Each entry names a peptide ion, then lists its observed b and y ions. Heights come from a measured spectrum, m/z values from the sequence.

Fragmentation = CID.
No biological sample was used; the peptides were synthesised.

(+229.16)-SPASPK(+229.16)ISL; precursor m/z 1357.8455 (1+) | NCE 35
485.292 3 b3
572.324 8 b4
689.476 2 y4
786.529 51 y5
873.561 15 y6
944.598 2 y7
1026.635 48 b6
1041.651 100 y8
1139.719 65 b7
1226.751 23 b8

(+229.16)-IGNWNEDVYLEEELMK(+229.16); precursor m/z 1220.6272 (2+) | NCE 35
343.254 1 b1
376.276 11 y1
400.276 3 b2
507.316 16 y2
514.319 11 b3
620.400 18 y3
700.398 9 b4
749.443 14 y4
813.910 1 y11++
814.441 13 b5
878.485 22 y5
943.484 19 b6
1007.528 21 y6
1058.510 100 b7
1120.612 29 y7
1157.579 32 b8
1283.675 37 y8
1320.642 28 b9
1382.744 59 y9
1433.726 17 b10
1497.771 17 y10
1562.769 16 b11
1626.813 8 y11
1691.811 10 b12
1740.856 11 y12
1820.854 13 b13
1926.936 6 y13
1933.938 11 b14

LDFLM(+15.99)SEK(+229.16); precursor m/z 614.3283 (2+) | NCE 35
229.118 2 b2
370.197 9 y4++
376.187 74 b3
426.739 15 y5++
489.271 15 b4
500.273 50 y6++
505.318 27 y2
557.786 8 y7++
592.350 100 y3
636.306 24 b5
723.338 6 b6
739.386 74 y4
852.470 27 y5
999.538 4 y6

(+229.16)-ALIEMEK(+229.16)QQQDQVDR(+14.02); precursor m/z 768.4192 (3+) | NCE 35
301.207 8 b1
304.162 1 y2
403.230 1 y3
414.291 9 b2
515.749 2 y8++
527.375 8 b3
531.289 35 y4
637.383 20 b7++
646.315 6 y5
656.418 16 b4
694.378 26 y9++
701.412 22 b8++
758.899 9 y10++
774.374 3 y6
787.459 4 b5
824.420 19 y11++
829.471 15 b10++
886.984 68 b11++
888.941 15 y12++
902.433 5 y7
916.501 15 b6
945.483 12 y13++
951.014 16 b12++
1000.548 5 b13++
1002.025 16 y14++
1030.491 4 y8
1058.061 100 b14++
1273.759 2 b7
1401.818 2 b8

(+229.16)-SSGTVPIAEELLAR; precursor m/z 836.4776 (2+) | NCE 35
317.202 6 b1
359.240 1 y3
404.234 6 b2
461.256 7 b3
472.324 20 y4
562.303 43 b4
601.367 21 y5
661.372 73 b5
730.409 3 y6
758.425 3 b6
801.446 9 y7
871.509 17 b7
914.531 4 y8
942.546 9 b8
1011.583 100 y9
1071.588 14 b9
1110.652 14 y10
1200.631 15 b10
1211.699 7 y11
1268.721 12 y12
1313.715 7 b11
1355.753 15 y13
1426.799 6 b12
1497.836 8 b13

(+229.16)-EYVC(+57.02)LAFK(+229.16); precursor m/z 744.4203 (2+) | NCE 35
359.213 43 b1
376.276 40 y1
522.276 75 b2
523.344 78 y2
594.381 76 y3
621.345 69 b3
707.465 39 y4
781.375 48 b4
867.496 100 y5
894.459 50 b5
965.496 63 b6
966.564 72 y6
1112.565 27 b7
1129.628 58 y7

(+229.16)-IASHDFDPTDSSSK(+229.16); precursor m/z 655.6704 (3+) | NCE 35
319.695 8 b4++
343.254 4 b1
376.276 13 y1
377.208 37 b5++
414.291 4 b2
450.742 19 b6++
463.308 33 y2
475.753 40 y7++
501.323 10 b3
508.256 100 b7++
533.267 8 y8++
550.340 29 y3
556.782 15 b8++
606.801 6 y9++
607.306 13 b9++
637.372 46 y4
638.382 33 b4
664.820 31 b10++
708.336 21 b11++
751.852 4 b12++
752.399 33 y5
753.409 29 b5
795.368 4 b13++
853.446 10 y6
900.478 10 b6
950.499 54 y7
1015.505 50 b7
1065.526 8 y8
1213.605 2 b9

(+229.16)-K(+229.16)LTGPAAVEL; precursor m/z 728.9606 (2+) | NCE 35
478.321 3 b5++
513.839 38 b6++
549.358 100 b7++
587.428 5 b1
599.340 73 y6
656.361 1 y7
663.413 93 b9++
700.512 4 b2
757.409 2 y8
801.560 4 b3
858.581 4 b4
1026.671 3 b6
1097.708 6 b7
1196.777 3 b8

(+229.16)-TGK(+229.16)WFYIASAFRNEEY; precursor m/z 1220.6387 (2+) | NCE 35
388.239 1 b2
508.228 1 y8++
710.310 5 y5
713.418 7 b8++
745.497 21 b3
755.354 1 y12++
756.934 10 b9++
792.453 6 b10++
848.394 2 y13++
857.379 8 y6
865.987 6 b11++
928.416 8 y7
931.577 18 b4
944.038 15 b12++
1001.059 15 b13++
1015.448 16 y8
1027.023 5 y14++
1055.533 17 y15++
1065.580 69 b14++
1078.645 26 b5
1086.485 28 y9
1130.102 100 b15++
1199.569 16 y10
1241.708 24 b6
1354.792 26 b7
1362.632 19 y11
1425.829 17 b8
1509.701 18 y12
1512.861 8 b9
1583.899 5 b10
1695.780 16 y13
1730.967 5 b11